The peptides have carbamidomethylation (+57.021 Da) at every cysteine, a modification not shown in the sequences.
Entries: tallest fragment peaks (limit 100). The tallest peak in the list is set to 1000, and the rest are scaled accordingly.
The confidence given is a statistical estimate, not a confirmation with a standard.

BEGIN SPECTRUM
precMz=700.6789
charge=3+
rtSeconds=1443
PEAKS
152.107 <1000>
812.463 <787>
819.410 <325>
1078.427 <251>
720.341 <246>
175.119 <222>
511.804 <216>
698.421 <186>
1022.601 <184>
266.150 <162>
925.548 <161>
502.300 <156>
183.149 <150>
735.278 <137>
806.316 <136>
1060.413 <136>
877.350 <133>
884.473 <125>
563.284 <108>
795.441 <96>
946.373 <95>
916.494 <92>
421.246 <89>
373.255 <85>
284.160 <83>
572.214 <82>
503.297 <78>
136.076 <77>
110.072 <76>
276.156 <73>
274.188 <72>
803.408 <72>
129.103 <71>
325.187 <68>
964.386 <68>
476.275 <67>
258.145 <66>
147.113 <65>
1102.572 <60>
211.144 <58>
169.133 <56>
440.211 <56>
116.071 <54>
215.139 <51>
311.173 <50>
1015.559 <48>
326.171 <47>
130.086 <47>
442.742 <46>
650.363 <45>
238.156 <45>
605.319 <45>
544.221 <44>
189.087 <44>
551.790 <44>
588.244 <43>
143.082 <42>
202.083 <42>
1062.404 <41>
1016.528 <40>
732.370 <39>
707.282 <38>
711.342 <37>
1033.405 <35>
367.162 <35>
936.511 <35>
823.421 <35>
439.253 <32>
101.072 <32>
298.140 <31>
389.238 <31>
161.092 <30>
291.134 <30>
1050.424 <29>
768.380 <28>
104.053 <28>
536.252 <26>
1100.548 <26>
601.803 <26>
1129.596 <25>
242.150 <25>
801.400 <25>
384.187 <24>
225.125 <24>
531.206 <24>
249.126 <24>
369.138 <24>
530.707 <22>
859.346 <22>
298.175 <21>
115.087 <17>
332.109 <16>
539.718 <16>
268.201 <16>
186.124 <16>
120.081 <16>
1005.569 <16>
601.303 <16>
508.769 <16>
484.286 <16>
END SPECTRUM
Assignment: STMDHYAASNPLNK(cr)EVVR
Est. probability: 0.99
Other candidates: -
Modifications: crotonylation on K14
Elemental formula: C90H142N26O30S
Mass error: +2.0 ppm
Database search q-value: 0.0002
Protein: Cytochrome bd-I ubiquinol oxidase subunit 2 (cydB, P0ABK4)
Species: Escherichia coli
Neutral mass: 2099.015 Da
Ion assignments:
imm M	104.053
imm H	110.072
int(AA-28)	115.087
imm Y	136.076
int(AA)	143.082
a2	161.092
y1	175.119
int(PL-28)	183.149
b2	189.087
int(SN)	202.083
int(PL)	211.144
y2	274.188
int(K(cr)E-28)	298.175
int(NK(cr))	311.173
int(NPL)	325.187
int(K(cr)E)	326.171
y3	373.255
int(NK(cr)E)	440.211
y4-18	484.286
y4	502.300
y8^2	511.804
b10-18^2	530.707
b10-17^2	531.206
b10^2	539.718
a5	544.221
b5	572.214
b11^2	588.244
y5	698.421
a6	707.282
b6	735.278
y6-17	795.441
b7	806.316
y6	812.463
b8-18	859.346
b8	877.350
y7	925.548
b9-18	946.373
b9	964.386
y8-17	1005.569
y8	1022.601
b10-18	1060.413
b10	1078.427

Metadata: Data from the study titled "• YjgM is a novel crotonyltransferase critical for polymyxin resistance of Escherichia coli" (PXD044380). The specimen is from Escherichia coli. Proteolysis was carried out with trypsin. Spectra from Q Exactive, fragmentation method HCD.